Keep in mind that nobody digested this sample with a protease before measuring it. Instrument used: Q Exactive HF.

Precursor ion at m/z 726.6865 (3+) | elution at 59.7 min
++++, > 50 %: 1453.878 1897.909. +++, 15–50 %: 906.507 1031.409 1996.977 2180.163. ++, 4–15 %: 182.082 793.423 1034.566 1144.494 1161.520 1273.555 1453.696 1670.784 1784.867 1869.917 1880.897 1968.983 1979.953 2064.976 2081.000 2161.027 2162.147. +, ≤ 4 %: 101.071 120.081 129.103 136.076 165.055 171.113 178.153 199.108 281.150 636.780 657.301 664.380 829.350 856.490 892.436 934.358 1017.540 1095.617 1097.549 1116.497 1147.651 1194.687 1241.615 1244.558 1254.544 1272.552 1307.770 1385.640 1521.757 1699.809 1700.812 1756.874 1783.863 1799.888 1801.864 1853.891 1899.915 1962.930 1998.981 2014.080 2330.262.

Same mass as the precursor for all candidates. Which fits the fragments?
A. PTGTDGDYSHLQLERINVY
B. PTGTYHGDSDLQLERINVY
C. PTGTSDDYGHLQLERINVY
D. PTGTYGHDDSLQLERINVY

Final answer: B, PTGTYHGDSDLQLERINVY. The b and y ion matches total 20 for A, 23 for B, 20 for C and 21 for D.

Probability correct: 0.99
Fragment ions: [(101.07, "imm(Q)"), (136.08, "imm(Y)"), (171.11, "a2"), (182.08, "y1"), (199.11, "b2"), (281.15, "y2"), (636.78, "b12²⁺"), (657.30, "b6"), (664.38, "y5"), (793.42, "y6"), (829.35, "b8"), (892.44, "b16²⁺"), (906.51, "y7"), (1017.54, "y8-NH3"), (1031.41, "b10"), (1034.57, "y8"), (1116.50, "a11"), (1144.49, "b11"), (1147.65, "y9"), (1244.56, "a12"), (1254.54, "b12-H2O"), (1272.55, "b12"), (1385.64, "b13"), (1521.76, "y13"), (1670.78, "b15"), (1783.86, "b16"), (1869.92, "a17"), (1880.90, "b17-NH3"), (1897.91, "b17"), (1962.93, "y17-NH3"), (1968.98, "a18"), (1979.95, "y17"), (1996.98, "b18"), (2081.00, "y18")]